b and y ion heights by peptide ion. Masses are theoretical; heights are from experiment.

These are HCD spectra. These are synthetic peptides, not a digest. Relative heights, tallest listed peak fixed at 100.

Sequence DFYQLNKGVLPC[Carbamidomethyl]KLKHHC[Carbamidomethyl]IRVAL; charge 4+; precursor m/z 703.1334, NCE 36
132.102=8 "y1"
203.139=2 "y2"
263.103=36 "b2"
426.166=10 "b3"
434.745=22 "y7 2+"
458.309=6 "y4"
483.738=3 "b8 2+"
503.274=20 "y8 2+"
544.638=34 "y13 3+"
554.225=7 "b4"
567.322=8 "y9 2+"
571.393=8 "y5"
582.332=4 "y14 3+"
623.864=8 "y10 2+"
634.362=2 "y16 3+"
638.340=2 "b11 2+"
667.309=5 "b5"
677.061=6 "y17 3+"
687.911=15 "y11 2+"
715.075=4 "y18 3+"
731.423=26 "y6"
752.770=9 "y19 3+"
767.927=18 "y12 2+"
795.456=8 "y20 3+"
816.453=100 "y13 2+"
849.810=6 "y21 3+"
868.482=32 "y7"
872.995=16 "y14 2+"
922.529=5 "y15 2+"
951.040=20 "y16 2+"
966.468=15 "b8"
1005.541=30 "y8"
1015.087=6 "y17 2+"
1065.536=10 "b9"
1072.109=5 "y18 2+"
1128.651=2 "y19 2+"
1133.636=9 "y9"
1246.720=4 "y10"

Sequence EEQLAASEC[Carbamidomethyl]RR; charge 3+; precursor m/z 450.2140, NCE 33
175.119=6 "y1"
246.129=10 "y3 2+"
259.092=2 "b2"
310.650=2 "y4 2+"
331.220=1 "y2"
354.166=11 "y5 2+"
387.151=1 "b3"
389.685=39 "y6 2+"
425.203=100 "y7 2+"
481.745=62 "y8 2+"
491.251=2 "y3"
545.775=35 "y9 2+"
610.296=7 "y10 2+"
620.293=1 "y4"
707.325=1 "y5"
778.362=1 "y6"
849.400=1 "y7"

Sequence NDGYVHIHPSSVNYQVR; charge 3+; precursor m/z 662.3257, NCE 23
230.077=40 "b2"
287.099=15 "b3"
450.162=18 "b4"
468.720=9 "b8 2+"
525.272=91 "y9 2+"
549.230=7 "b5"
560.762=15 "b10 2+"
565.309=3 "y4"
593.802=15 "y10 2+"
604.278=3 "b11 2+"
650.344=19 "y11 2+"
653.812=13 "b12 2+"
679.352=15 "y5"
718.873=65 "y12 2+"
768.408=64 "y13 2+"
778.421=4 "y6"
799.373=7 "b7"
849.939=22 "y14 2+"
865.453=17 "y7"
878.450=100 "y15 2+"
935.963=16 "y16 2+"
936.432=51 "b8"
952.485=8 "y8"
1049.537=26 "y9"
1186.596=8 "y10"

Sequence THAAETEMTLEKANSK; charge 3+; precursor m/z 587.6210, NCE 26
104.055=5 "imm M"
147.113=3 "y1"
234.145=2 "y2"
239.114=49 "b2"
274.164=1 "y5 2+"
310.151=10 "b3"
338.685=1 "y6 2+"
348.188=1 "y3"
370.664=1 "b7 2+"
381.188=3 "b4"
395.227=5 "y7 2+"
419.225=6 "y4"
436.184=1 "b8 2+"
445.751=6 "y8 2+"
486.708=4 "b9 2+"
510.231=3 "b5"
511.271=9 "y9 2+"
547.320=8 "y5"
575.792=1 "y10 2+"
611.278=3 "b6"
626.316=7 "y11 2+"
676.362=15 "y6"
690.837=5 "y12 2+"
726.356=23 "y13 2+"
740.321=14 "b7"
761.875=100 "y14 2+"
764.359=2 "b14 2+"
789.446=13 "y7"
807.875=1 "b15 2+"
871.361=7 "b8"
890.494=13 "y8"
972.409=5 "b9"
1021.535=5 "y9"
1085.493=1 "b10"
1150.577=1 "y10"
1214.536=1 "b11"

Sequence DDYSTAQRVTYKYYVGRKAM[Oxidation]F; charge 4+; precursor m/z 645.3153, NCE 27
166.086=5 "y1"
231.061=21 "b2"
394.124=7 "b3"
412.726=1 "y7 2+"
469.204=1 "b8 2+"
481.157=2 "b4"
481.248=1 "y11 3+"
494.258=1 "y8 2+"
514.931=1 "y12 3+"
575.789=4 "y9 2+"
599.987=2 "y14 3+"
639.837=2 "y10 2+"
642.673=5 "y15 3+"
666.352=17 "y16 3+"
700.035=37 "y17 3+"
721.368=4 "y11 2+"
725.376=3 "y6"
729.046=100 "y18 3+"
732.367=1 "b18 3+"
771.892=4 "y12 2+"
783.400=81 "y19 3+"
805.058=1 "b20 3+"
821.742=5 "y20 3+"
824.445=2 "y7"
987.508=2 "y8"
1150.571=1 "y9"

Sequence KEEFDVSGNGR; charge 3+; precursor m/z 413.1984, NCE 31
175.119=9 "y1"
232.140=6 "y2"
245.622=6 "y5 2+"
258.145=6 "b2"
325.145=1 "b5 2+"
346.183=15 "y3"
387.187=10 "b3"
403.205=58 "y4"
490.237=100 "y5"
534.256=9 "b4"
589.305=5 "y6"
649.283=68 "b5"
748.351=9 "b6"